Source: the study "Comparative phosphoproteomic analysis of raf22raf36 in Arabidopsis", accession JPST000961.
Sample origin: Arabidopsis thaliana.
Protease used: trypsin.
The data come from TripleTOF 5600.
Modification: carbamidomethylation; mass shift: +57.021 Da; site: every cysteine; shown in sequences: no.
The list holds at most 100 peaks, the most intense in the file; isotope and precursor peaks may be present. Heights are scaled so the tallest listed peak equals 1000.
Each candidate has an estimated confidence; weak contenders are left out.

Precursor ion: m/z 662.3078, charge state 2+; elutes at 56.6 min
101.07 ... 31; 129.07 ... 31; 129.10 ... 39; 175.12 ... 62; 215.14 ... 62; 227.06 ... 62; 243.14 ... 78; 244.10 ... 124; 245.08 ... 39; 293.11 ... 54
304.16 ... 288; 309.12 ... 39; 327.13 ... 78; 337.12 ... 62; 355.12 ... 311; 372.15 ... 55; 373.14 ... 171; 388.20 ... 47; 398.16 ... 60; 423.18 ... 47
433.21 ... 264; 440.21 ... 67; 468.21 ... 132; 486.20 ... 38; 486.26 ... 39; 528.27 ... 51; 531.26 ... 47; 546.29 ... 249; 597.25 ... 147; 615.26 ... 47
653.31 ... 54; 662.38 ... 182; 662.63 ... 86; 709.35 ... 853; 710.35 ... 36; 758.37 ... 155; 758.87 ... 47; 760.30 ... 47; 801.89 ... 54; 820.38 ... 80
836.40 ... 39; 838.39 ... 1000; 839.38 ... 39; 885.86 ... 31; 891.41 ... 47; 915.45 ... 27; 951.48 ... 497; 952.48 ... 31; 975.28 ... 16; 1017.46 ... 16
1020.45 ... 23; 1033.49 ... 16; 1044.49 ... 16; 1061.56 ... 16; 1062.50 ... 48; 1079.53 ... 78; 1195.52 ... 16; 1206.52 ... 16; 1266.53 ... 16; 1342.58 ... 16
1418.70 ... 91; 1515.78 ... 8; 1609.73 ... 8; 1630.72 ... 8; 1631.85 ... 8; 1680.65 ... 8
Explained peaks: 175.12 is y1 +R, 304.16 is y2 +E, 433.21 is y3 +E, 546.29 is y4 +L, 709.35 is y5 +Y, 838.39 is y6 +E, 951.48 is y7 +L, 1079.53 is y8 +Q, 245.08 is b2 +ED, 373.14 is b3 +Q, 615.26 is b5 +LE, 891.41 is b7 +YL, 1020.45 is b8 +E, 528.27 is y4-18, 820.38 is y6-18, 1062.50 is y8-17, 531.26 is y8-18^2, 227.06 is b2-18, 355.12 is b3-18, 468.21 is b4-18, 597.25 is b5-18, 760.30 is b6-18, 653.31 is precursor-18^2, 710.35 is y5 isotope, 952.48 is y7 isotope
Peptide: EDQLEYLEER
ID confidence: almost certain, 99%
Error: +1.5 ppm | Measured neutral mass: 1322.601 Da